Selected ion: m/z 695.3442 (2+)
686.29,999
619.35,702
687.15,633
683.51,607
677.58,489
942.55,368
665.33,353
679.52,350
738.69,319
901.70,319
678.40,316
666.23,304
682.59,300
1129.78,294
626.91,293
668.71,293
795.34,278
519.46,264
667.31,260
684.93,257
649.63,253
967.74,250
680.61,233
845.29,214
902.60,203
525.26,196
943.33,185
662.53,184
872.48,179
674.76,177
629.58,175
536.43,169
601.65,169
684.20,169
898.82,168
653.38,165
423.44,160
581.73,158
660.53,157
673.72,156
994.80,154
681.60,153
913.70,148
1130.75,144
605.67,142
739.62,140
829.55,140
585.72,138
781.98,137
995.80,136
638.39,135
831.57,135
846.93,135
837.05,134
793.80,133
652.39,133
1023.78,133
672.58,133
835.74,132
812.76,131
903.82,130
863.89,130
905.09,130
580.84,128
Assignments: 423.44 = y3, 536.43 = y4, 738.69 = y6, 901.70 = y7, 1129.78 = y9, 652.39 = b5, 967.74 = b8, 519.46 = y4-17, 686.29 = parent-18(2+), 739.62 = y6 M+1, 902.60 = y7 M+1, 1130.75 = y9 M+1
Best hit: FLDIYAMLM(ox)EK
Estimated confidence: probable
Modified residues: oxidation on M9
Calculated monoisotopic mass: 1388.6720 Da
Explained intensity: 23%
Residues the ladder does not order: F1-L2, D3-I4, A6-M7, M9-K11

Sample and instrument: The sample was taken from Selaginella moellendorffii. Conditions of this sample: run type: fraction series; material: green tissue; extract: native protein extract, size exclusion chromatography; fraction: SEC fraction 20. Peptides were generated by digestion with trypsin. The instrument was Orbitrap Fusion Lumos. Fragment tolerance: 0.5 m/z.